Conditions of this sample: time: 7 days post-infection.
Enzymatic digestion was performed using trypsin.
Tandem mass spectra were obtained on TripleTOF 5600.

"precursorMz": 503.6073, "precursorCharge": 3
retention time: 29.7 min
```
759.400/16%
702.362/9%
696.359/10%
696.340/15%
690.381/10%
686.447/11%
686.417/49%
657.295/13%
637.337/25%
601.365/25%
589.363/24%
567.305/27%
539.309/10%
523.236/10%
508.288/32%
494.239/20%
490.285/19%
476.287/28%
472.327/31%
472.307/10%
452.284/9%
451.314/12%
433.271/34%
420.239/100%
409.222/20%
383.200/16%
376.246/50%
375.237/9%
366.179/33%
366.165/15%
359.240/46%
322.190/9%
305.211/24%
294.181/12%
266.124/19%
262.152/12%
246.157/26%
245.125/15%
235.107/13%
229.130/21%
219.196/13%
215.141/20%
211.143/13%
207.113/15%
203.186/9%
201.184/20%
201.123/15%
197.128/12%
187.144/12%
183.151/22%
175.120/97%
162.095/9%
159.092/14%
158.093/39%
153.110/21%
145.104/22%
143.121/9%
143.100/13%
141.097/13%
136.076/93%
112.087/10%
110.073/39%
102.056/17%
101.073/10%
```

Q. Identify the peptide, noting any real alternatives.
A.
1. (itraq8)-QGPDGLEVSFR [0.90]

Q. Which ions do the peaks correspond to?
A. 175.120 y(1) +R, 322.190 y(2) +F, 409.222 y(3) +S, 508.288 y(4) +V, 637.337 y(5) +E, 433.271 b(1) +(itraq8)-Q, 490.285 b(2) +G, 702.362 b(4) +PD, 759.400 b(5) +G, 158.093 y(1)-NH3, 101.073 immonium Q, 102.056 immonium E, 112.087 immonium R-NH3

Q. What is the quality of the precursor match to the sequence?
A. Expected m/z 503.6052; deviation +4.2 ppm.

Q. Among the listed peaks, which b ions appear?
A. b1, b2, b4 and b5.